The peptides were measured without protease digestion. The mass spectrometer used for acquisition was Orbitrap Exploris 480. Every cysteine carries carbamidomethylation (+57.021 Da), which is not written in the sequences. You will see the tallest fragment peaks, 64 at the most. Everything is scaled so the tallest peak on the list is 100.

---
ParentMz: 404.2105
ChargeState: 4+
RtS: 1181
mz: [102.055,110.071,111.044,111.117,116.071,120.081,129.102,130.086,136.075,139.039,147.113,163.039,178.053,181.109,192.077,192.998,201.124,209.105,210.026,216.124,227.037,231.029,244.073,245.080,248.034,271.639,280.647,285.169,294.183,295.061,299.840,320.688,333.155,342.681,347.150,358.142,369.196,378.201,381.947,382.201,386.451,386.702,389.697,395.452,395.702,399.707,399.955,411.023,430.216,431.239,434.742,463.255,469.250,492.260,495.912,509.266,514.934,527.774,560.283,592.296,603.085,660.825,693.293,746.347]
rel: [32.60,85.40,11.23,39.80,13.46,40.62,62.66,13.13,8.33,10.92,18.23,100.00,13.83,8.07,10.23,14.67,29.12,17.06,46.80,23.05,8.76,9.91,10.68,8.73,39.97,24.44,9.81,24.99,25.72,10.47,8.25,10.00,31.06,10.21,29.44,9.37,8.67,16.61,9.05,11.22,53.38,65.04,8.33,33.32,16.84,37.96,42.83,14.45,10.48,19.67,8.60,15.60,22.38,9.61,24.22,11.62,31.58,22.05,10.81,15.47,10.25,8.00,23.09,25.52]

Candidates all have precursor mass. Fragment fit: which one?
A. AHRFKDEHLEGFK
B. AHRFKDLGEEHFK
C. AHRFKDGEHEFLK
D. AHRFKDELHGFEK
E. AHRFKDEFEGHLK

B = AHRFKDLGEEHFK.

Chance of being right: 0.99
Assigned peaks: Imm-E 102.055, Imm-H 110.071, Imm-F 120.081, y(1)-H2O 129.102, y(1)-NH3 130.086, y(1) 147.113, a(2) 181.109, b(2) 209.105, y(3)++ 216.124, y(4)-H2O++ 271.639, y(4)++ 280.647, y(2) 294.183, b(5)++ 320.688, b(6)-H2O++ 369.196, b(6)++ 378.201, y(12)++++ 386.451, y(12)++++ isotope 386.702, prec-H2O++++ 399.707, prec-NH3++++ 399.955, y(7)++ 430.216, y(3) 431.239, b(7)++ 434.742, b(8)++ 463.255, y(11)+++ 469.250, y(12)+++ 514.934, b(9)++ 527.774, y(4) 560.283, b(10)++ 592.296, b(11)++ 660.825, y(6) 746.347